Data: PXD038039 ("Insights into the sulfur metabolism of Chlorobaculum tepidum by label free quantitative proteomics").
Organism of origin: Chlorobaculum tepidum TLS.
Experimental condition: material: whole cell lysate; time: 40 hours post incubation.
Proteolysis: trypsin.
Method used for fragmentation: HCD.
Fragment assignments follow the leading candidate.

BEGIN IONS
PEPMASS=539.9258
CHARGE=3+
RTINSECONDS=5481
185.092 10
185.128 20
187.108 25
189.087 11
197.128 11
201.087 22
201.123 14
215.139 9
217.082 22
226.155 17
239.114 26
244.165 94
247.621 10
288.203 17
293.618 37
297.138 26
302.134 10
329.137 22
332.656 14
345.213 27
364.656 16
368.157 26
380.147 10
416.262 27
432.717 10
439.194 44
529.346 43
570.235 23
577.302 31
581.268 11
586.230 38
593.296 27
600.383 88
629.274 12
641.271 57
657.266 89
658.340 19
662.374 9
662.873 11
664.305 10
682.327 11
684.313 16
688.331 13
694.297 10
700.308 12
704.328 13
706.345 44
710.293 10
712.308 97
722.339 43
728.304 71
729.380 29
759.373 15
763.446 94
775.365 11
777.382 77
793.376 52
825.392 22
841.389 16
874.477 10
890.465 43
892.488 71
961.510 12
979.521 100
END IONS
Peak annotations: 226.16: y2-H2O+ | 239.11: b2+ | 244.17: y2+ | 293.62: b5++ | 302.13: internal-AET | 329.14: b6++ | 345.21: y3+ | 364.66: b7++ | 368.16: b3+ | 439.19: b4+ | 577.30: y5+ | 586.23: b5+ | 629.27: a6+ | 657.27: b6+ | 664.31: b7-CH4SO+ | 688.33: y6-H2O+ | 700.31: a7+ | 706.35: y6+ | 710.29: b7-H2O+ | 728.30: b7+ | 759.37: y7-H2O+ | 777.38: y7+ | 841.39: b8+ | 890.47: y8+ | 961.51: y9+
Peptide call: THEAM[Oxidation]AALAETMTPK
Certainty: 0.99
Share of listed intensity explained: 42%
Bond coverage: 11 of 14
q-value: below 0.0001
Protein's organism: Chlorobaculum tepidum
Neutral mass: 1616.756 Da
Looks chimeric with: VSEYALQLR, charge 2, m/z 539.80; its peaks: 187.11: b2+ | 288.20: y2+ | 416.26: y3+ | 529.35: y4+ | 600.38: y5+ | 763.45: y6+ | 892.49: y7+ | 979.52: y8+